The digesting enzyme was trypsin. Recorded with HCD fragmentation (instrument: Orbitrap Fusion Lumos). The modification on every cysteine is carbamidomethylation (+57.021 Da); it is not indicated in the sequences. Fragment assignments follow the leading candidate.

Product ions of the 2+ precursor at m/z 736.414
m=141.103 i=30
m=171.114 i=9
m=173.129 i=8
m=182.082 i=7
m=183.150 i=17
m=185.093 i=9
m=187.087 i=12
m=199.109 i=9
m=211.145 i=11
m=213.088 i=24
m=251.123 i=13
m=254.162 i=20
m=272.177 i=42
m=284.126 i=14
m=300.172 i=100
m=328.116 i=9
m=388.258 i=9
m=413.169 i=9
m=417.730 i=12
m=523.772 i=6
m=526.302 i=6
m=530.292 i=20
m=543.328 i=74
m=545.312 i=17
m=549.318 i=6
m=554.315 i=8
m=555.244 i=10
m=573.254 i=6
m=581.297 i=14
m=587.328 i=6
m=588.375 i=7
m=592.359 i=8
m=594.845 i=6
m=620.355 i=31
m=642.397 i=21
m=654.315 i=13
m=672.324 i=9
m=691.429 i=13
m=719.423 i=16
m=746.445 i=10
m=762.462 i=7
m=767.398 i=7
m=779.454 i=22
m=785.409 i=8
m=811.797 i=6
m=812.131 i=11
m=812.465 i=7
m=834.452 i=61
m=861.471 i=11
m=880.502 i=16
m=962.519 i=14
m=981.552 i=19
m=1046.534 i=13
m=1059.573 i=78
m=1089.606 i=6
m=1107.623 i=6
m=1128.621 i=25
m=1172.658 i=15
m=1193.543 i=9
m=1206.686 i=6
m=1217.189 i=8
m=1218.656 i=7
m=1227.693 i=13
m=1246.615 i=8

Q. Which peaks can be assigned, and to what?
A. y3 388.258; y5 588.375; y7 746.445; y8 861.471; y9 962.519; y10 1059.573; y10++ 530.292; y11 1172.658; b2 300.172; a2 272.177; internal PTDSAT 573.254

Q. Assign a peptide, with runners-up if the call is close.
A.
* LWLPTDSATVLQK - 0.99

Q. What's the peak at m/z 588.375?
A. The peak at m/z 588.375 is the ion y5, which here means the last 5 residues (TVLQK), charge 1+.

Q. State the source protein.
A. Laminin subunit beta-3 (LAMB3, Q13751), residues 919 to 931.

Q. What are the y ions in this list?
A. y3, y5, y7, y8, y9, y10 and y11.